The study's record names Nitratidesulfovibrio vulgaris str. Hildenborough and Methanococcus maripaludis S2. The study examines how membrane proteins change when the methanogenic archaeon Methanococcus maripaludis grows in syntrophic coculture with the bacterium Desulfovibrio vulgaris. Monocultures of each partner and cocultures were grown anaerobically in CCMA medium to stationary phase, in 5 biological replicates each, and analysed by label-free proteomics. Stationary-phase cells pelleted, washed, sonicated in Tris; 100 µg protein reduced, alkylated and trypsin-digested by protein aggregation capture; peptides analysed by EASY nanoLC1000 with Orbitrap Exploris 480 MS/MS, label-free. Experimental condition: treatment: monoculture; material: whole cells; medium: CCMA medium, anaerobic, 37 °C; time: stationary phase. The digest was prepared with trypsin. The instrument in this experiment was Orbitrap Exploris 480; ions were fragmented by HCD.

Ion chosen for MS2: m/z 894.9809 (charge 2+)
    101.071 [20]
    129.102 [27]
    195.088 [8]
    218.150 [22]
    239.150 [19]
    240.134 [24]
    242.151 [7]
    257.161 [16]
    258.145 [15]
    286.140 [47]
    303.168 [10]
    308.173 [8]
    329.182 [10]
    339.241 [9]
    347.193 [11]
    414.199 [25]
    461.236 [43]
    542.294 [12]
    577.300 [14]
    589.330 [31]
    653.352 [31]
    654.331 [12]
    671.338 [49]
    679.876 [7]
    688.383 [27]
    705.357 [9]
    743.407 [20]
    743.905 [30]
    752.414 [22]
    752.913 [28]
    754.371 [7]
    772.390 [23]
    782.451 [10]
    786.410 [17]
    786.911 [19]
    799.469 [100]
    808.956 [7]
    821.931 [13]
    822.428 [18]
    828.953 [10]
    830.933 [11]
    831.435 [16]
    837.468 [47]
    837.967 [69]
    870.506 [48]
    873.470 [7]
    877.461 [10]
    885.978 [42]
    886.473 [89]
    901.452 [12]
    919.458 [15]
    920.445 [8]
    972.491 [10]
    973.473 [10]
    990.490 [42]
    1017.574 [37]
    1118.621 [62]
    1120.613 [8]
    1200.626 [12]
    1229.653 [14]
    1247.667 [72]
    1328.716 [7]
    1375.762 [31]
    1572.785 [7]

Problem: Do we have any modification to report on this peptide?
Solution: No.

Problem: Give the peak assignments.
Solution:
101.071 immonium Q
129.102 y_1-H2O
218.150 y_2
242.151 int(IQ)
257.161 int(QK)
258.145 a_3
286.140 b_3
329.182 y_3-H2O
339.241 int(PIK)
347.193 y_3
414.199 b_4
461.236 y_4
542.294 b_5
589.330 y_5
671.338 b_6
679.876 y_12-NH3++
688.383 y_12++
743.407 y_13-H2O++
743.905 y_13-NH3++
752.414 y_13++
752.913 y_13++ isotope
754.371 b_7-H2O
772.390 b_7
786.410 b_14++
786.911 b_14++ isotope
799.469 y_7
808.956 y_14++
821.931 b_15++
822.428 b_15++ isotope
828.953 y_15-NH3++
837.468 y_15++
837.967 y_15++ isotope
870.506 y_8
885.978 prec-H2O++
886.473 prec-NH3++
919.458 b_8
973.473 b_9-NH3
990.490 b_9
1017.574 y_9
1118.621 y_10
1200.626 b_11
1229.653 y_11-H2O
1247.667 y_11
1328.716 b_12
1375.762 y_12

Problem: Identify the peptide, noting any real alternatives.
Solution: DGIQKETFAPIKNEAK (99%)

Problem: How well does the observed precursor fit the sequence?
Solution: That is an error of +3.1 ppm, since the calculated m/z is 894.9782.

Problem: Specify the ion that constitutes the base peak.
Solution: Assignment for m/z 799.469: y_7, i.e. the last 7 residues (PIKNEAK), charge 1+.